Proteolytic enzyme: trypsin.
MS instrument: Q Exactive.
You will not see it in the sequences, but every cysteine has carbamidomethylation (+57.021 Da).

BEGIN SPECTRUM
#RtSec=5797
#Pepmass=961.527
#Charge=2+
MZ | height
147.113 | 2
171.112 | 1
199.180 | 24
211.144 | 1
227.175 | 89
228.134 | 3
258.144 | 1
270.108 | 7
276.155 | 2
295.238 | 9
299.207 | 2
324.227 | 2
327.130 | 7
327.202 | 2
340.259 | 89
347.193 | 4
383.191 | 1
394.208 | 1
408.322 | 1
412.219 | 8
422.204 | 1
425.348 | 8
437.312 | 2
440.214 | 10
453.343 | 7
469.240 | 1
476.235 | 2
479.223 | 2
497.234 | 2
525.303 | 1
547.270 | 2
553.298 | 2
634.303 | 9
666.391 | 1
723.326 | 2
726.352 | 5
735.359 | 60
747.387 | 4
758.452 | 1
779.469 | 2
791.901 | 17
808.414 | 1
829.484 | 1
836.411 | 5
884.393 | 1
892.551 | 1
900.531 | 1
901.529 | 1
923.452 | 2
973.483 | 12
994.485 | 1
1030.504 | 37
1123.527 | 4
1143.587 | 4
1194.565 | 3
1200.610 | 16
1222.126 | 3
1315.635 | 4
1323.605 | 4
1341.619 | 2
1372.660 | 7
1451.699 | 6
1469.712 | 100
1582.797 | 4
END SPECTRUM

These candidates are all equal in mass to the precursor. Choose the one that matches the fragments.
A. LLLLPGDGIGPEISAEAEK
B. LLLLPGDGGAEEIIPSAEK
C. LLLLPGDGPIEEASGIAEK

Option A. Tally of matched b and y ions: 22 for A, 15 for B and 15 for C.

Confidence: 0.99
Interpreted peaks: 147.113 y1+, 276.155 y2+, 347.193 y3+, 476.235 y4+, 547.270 y5+, 634.303 y6+, 747.387 y7+, 973.483 y9+, 1030.504 y10+, 1143.587 y11+, 1200.610 y12+, 1315.635 y13+, 1372.660 y14+, 1469.712 y15+, 735.359 y15++, 1582.797 y16+, 791.901 y16++, 227.175 b2+, 340.259 b3+, 453.343 b4+, 779.469 b8+, 892.551 b9+, 258.144 y2-H2O+, 1451.699 y15-H2O+, 726.352 y15-H2O++, 199.180 a2+, 425.348 a4+, 171.112 internal GI, 211.144 internal LP, 228.134 internal GIG, 270.108 internal PGD, 324.227 internal LLP, 327.130 internal PGDG, 383.191 internal LPGD, 437.312 internal LLLP, 440.214 internal PGDGI, 497.234 internal PGDGIG